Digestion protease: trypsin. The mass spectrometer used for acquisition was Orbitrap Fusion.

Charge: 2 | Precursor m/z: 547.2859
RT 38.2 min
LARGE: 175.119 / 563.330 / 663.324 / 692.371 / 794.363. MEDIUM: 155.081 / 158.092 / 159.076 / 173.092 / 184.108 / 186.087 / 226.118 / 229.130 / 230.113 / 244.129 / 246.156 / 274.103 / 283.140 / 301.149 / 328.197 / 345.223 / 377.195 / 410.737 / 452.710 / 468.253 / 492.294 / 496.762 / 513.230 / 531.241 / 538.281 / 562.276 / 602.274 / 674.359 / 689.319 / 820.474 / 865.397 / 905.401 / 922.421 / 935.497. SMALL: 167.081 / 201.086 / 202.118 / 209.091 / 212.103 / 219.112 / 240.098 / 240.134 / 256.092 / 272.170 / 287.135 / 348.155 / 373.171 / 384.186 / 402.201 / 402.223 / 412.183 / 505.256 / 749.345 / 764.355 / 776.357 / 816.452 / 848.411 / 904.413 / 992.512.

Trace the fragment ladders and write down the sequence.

Since the precursor at m/z 547.2859 has charge 2+, its neutral mass is 1092.557 Da.

The y ions, taken from the C-terminus, build up from water plus a proton (19.018):
y1 175.119: +156.101 = R
y2 246.156: +71.037 = A
y3 345.223: +99.067 = V
y4 492.294: +147.071 = F
y5 563.330: +71.036 = A
y6 692.371: +129.041 = E
y7 820.474: +128.103 = K
y8 935.497: +115.023 = D
y9 992.512: +57.015 = G
Remainder from the last y ion to MH+: 101.05 = T

b series (read from the N-terminus; start 1.007, a proton):
b2 159.076: +158.069 = a gap that fits A + S, or G + T (order open)
b3 274.103: +115.027 = D
b4 402.201: +128.098 = K
b5 531.241: +129.040 = E
b6 602.274: +71.033 = A
b7 749.345: +147.071 = F
b8 848.411: +99.066 = V
Spacing between the final b ion and MH+ minus water: 227.14 = a gap that fits A + R, or L/I + N, or Q + V (order open)

The matching peptide is TGDKEAFVAR; 1092.556 Da is its calculated mass.

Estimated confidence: 99%
Ion assignments: y1 175.119; y2 246.156; y3 345.223; y4 492.294; y5 563.330; y6 692.371; y7 820.474; y7++ 410.737; y8 935.497; y8++ 468.253; y9 992.512; y9++ 496.762; b2 159.076; b3 274.103; b4 402.201; b5 531.241; b6 602.274; b7 749.345; b8 848.411; y1-NH3 158.092; y2-NH3 229.130; y3-NH3 328.197; y6-H2O 674.359; y7-NH3++ 402.223; b3-H2O 256.092; b4-H2O 384.186; b5-H2O 513.230; parent-H2O++ 538.281; internal-EA 201.086; internal-AF 219.112; internal-DK 244.129; internal-EAF 348.155; internal-DKE 373.171
Likely co-fragmented peptide: ATQMTGQMAR, charge 2, m/z 547.76; its peaks: b2 173.092; b3 301.149; y3 377.195; y4 505.256; y5 562.276; y6 663.324; y7 794.363; y8 922.421